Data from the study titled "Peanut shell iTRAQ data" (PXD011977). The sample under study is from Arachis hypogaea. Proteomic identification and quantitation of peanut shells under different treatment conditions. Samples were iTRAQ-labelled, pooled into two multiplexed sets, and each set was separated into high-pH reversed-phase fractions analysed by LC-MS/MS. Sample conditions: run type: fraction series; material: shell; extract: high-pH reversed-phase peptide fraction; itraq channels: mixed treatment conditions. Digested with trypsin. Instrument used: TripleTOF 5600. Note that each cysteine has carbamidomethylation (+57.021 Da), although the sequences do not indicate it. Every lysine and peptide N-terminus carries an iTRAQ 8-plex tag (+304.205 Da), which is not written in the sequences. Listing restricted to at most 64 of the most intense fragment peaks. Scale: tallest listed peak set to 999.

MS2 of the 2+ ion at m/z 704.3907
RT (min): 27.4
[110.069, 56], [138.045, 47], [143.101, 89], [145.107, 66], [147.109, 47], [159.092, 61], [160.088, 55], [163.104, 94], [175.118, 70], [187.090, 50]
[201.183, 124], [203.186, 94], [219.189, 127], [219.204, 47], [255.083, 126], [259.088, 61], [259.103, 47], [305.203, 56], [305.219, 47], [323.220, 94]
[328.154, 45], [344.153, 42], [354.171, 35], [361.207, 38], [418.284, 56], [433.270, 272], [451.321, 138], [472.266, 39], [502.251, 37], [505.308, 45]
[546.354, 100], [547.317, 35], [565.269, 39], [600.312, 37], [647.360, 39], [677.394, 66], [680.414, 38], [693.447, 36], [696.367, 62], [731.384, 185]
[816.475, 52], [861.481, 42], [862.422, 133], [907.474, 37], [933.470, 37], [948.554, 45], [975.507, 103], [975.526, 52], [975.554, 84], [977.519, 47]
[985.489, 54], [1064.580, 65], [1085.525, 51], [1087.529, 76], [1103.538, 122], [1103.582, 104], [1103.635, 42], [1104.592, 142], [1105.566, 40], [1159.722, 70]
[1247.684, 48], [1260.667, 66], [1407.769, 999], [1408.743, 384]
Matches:
1) QIMPSVSWR	95%
Theoretical neutral mass: 1406.7647 Da | Precursor mass error: +1.5 ppm | Matched intensity: 35% | Protein match: NAD-dependent epimerase/dehydratase domain-containing protein (Ahy_A02g007257, A0A445EC49) | Residues the ladder does not order: P4-S5, V6-W8
Fragment ions:
[110.069, 56] (?), [138.045, 47] (?), [143.101, 89] (?), [145.107, 66] (?), [147.109, 47] (?), [159.092, 61] (Imm-W), [160.088, 55] (?), [163.104, 94] (?), [175.118, 70] (y1), [187.090, 50] (?)
[201.183, 124] (?), [203.186, 94] (?), [219.189, 127] (?), [219.204, 47] (?), [255.083, 126] (?), [259.088, 61] (?), [259.103, 47] (?), [305.203, 56] (?), [305.219, 47] (?), [323.220, 94] (?)
[328.154, 45] (?), [344.153, 42] (?), [354.171, 35] (?), [361.207, 38] (?), [418.284, 56] (?), [433.270, 272] (b1), [451.321, 138] (?), [472.266, 39] (?), [502.251, 37] (?), [505.308, 45] (?)
[546.354, 100] (b2), [547.317, 35] (?), [565.269, 39] (?), [600.312, 37] (?), [647.360, 39] (?), [677.394, 66] (b3), [680.414, 38] (?), [693.447, 36] (?), [696.367, 62] (?), [731.384, 185] (y6)
[816.475, 52] (?), [861.481, 42] (b5), [862.422, 133] (y7), [907.474, 37] (?), [933.470, 37] (?), [948.554, 45] (?), [975.507, 103] (y8), [975.526, 52] (?), [975.554, 84] (?), [977.519, 47] (?)
[985.489, 54] (?), [1064.580, 65] (?), [1085.525, 51] (?), [1087.529, 76] (?), [1103.538, 122] (?), [1103.582, 104] (?), [1103.635, 42] (?), [1104.592, 142] (?), [1105.566, 40] (?), [1159.722, 70] (?)
[1247.684, 48] (?), [1260.667, 66] (?), [1407.769, 999] (p), [1408.743, 384] (?)